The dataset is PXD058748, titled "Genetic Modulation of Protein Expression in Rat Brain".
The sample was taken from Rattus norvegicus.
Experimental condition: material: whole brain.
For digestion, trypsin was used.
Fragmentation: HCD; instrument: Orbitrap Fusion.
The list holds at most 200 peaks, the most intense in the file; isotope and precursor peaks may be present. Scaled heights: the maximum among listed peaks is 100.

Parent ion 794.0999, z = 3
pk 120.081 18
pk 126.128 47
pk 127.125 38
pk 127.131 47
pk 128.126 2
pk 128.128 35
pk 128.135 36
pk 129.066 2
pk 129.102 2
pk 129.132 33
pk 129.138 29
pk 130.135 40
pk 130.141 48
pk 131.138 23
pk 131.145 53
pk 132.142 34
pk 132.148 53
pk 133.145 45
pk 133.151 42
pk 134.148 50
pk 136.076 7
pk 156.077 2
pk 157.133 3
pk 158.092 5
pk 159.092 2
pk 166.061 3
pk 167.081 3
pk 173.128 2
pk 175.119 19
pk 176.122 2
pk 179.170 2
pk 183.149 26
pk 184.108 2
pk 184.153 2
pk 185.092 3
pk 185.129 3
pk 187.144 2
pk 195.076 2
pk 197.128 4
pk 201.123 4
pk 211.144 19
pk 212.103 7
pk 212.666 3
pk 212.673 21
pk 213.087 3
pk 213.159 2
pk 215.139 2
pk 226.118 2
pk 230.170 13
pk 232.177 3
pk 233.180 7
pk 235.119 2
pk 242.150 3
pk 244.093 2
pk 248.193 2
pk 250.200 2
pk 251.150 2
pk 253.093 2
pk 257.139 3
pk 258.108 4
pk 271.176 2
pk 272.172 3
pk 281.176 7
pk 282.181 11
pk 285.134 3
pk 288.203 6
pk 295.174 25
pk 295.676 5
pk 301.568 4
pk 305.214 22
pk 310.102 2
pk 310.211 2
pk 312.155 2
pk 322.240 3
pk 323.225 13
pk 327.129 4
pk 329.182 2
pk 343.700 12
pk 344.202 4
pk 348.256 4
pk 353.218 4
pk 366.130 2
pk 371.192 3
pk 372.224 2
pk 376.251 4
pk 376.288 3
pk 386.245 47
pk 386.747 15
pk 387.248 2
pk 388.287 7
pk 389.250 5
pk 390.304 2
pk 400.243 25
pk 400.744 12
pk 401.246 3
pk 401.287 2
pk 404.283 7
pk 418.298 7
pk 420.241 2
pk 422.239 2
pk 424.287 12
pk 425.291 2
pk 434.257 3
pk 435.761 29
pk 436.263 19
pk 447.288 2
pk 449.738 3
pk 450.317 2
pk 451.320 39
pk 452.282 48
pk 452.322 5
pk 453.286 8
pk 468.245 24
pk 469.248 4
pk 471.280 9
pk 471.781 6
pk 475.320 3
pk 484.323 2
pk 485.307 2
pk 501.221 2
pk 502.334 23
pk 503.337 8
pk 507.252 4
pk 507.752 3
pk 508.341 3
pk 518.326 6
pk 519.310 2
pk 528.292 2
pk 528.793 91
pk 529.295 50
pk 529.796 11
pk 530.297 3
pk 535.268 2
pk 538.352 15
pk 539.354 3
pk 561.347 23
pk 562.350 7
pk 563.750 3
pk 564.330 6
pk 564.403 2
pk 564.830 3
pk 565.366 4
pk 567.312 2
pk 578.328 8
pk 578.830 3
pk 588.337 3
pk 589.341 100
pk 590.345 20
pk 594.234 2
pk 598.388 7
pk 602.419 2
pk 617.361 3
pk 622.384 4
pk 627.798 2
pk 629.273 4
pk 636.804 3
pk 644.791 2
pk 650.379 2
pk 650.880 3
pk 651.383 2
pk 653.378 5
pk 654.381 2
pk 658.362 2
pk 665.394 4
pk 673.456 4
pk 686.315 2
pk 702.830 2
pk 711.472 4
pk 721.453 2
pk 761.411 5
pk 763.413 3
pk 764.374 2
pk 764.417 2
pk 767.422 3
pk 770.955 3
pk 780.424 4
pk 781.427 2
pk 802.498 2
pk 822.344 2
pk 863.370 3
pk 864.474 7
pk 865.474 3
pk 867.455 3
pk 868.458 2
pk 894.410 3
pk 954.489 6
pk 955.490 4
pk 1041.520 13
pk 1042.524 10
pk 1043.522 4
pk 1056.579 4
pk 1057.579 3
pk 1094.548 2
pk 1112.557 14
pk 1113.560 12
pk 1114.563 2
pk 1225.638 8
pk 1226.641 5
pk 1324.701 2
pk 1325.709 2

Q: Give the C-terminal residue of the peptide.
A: Arginine, written R.

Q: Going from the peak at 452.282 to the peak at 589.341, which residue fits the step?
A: Between the peaks lies a gap of 137.059, matching histidine (H), for which the residue mass is 137.059.

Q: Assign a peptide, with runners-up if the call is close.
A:
1) (tmtpro)-FHPLAADVLASSSYDLTIR (99%)

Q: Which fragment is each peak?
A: 120.081 = Imm-F, 126.128 = tag reporter, 127.125 = tag reporter, 127.131 = tag reporter, 128.126 = tag reporter, 128.128 = tag reporter, 128.135 = tag reporter, 129.132 = tag reporter, 129.138 = tag reporter, 130.135 = tag reporter, 130.141 = tag reporter, 131.138 = tag reporter, 131.145 = tag reporter, 132.142 = tag reporter, 132.148 = tag reporter, 133.145 = tag reporter, 133.151 = tag reporter, 134.148 = tag reporter, 136.076 = Imm-Y, 157.133 = internal LA-CO, 158.092 = y(1)-NH3, 175.119 = y(1), 176.122 = y(1) 13C, 183.149 = internal PL-CO, 184.153 = internal PL-CO 13C, 185.129 = internal LA, 187.144 = internal LT-CO, 197.128 = internal LT-H2O, 211.144 = internal PL, 213.159 = internal VL, 215.139 = internal LT, 235.119 = internal HP, 258.108 = internal AAD, 271.176 = y(2)-NH3, 282.181 = internal PLA, 288.203 = y(2), 295.174 = b(2)++, 295.676 = b(2)++ 13C, 305.214 = whole tag, 343.700 = b(3)++, 344.202 = b(3)++ 13C, 353.218 = internal PLAA, 366.130 = internal SYD, 371.192 = internal LAAD, 372.224 = y(3)-NH3, 389.250 = y(3), 400.243 = b(4)++, 400.744 = b(4)++ 13C, 401.246 = b(4)++ 13C2, 424.287 = a(1), 425.291 = a(1) 13C, 435.761 = b(5)++, 436.263 = b(5)++ 13C, 452.282 = b(1), 453.286 = b(1) 13C, 468.245 = internal PLAAD, 469.248 = internal PLAAD 13C, 471.280 = b(6)++, 471.781 = b(6)++ 13C, 484.323 = y(4)-H2O, 485.307 = y(4)-NH3, 502.334 = y(4), 503.337 = y(4) 13C, 528.793 = b(7)++, 529.295 = b(7)++ 13C, 529.796 = b(7)++ 13C2, 530.297 = b(7)++ 13C3, 561.347 = a(2), 562.350 = a(2) 13C, 567.312 = internal PLAADV, 578.328 = b(8)++, 578.830 = b(8)++ 13C, 589.341 = b(2), 590.345 = b(2) 13C, 617.361 = y(5), 780.424 = y(6), 781.427 = y(6) 13C, 867.455 = y(7), 868.458 = y(7) 13C, 954.489 = y(8), 955.490 = y(8) 13C, 1041.520 = y(9), 1042.524 = y(9) 13C, 1043.522 = y(9) 13C2, 1056.579 = b(7), 1057.579 = b(7) 13C, 1094.548 = y(10)-H2O, 1112.557 = y(10), 1113.560 = y(10) 13C, 1114.563 = y(10) 13C2, 1225.638 = y(11), 1226.641 = y(11) 13C, 1324.701 = y(12), 1325.709 = y(12) 13C